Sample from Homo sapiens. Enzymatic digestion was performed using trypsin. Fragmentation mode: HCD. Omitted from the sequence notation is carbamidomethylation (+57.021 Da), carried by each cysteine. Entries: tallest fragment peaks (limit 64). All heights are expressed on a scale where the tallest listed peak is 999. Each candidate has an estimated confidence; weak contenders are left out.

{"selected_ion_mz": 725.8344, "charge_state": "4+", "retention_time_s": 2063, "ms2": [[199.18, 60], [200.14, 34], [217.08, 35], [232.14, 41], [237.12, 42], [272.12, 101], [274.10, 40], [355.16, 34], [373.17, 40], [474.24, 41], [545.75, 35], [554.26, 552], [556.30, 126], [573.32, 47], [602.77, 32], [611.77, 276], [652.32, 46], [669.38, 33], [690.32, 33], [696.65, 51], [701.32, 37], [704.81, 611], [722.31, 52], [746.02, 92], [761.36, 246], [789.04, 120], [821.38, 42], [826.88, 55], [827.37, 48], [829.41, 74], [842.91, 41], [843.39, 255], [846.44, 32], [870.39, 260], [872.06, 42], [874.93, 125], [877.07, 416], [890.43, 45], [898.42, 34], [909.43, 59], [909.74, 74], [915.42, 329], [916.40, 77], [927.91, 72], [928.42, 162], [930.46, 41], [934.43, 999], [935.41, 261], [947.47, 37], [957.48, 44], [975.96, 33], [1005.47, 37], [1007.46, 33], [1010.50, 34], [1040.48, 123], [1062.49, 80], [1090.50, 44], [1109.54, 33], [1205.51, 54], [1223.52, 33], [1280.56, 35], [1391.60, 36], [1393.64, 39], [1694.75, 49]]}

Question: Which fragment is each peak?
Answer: 232.14 y2+ +GR, 573.32 y6+, 846.44 y8+ +CI, 474.24 y9++ +T, 554.26 y10++ +C, 611.77 y11++ +D, 704.81 y12++ +W, 761.36 y13++ +I, 826.88 y14++ +M, 870.39 y15++ +S, 927.91 y16++ +D, 1040.48 y18++ +PK, 746.02 y19+++ +R, 789.04 y20+++ +E, 843.39 y21+++ +Y, 877.07 y22+++ +T, 915.42 y23+++ +D, 934.43 y24+++ +G, 272.12 b3+ +VGD, 373.17 b4+ +T, 821.38 b7+ +YER, 690.32 b12++, 556.30 y6-NH3+, 669.38 y7-NH3+, 829.41 y8-NH3+, 930.46 y9-NH3+, 1090.50 y10-NH3+, 545.75 y10-NH3++, 1205.51 y11-NH3+, 602.77 y11-H2O++, 1391.60 y12-NH3+, 355.16 b4-H2O+, 217.08 internal DT, 274.10 internal GDT

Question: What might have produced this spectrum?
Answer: VGDTYERPKDSMIWDCTCIGAGRGR, secure

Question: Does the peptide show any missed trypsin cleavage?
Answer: n = 2; after K9 and R23.

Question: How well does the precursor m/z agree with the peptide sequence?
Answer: The calculated m/z comes out at 725.8364, for an error of -2.7 ppm.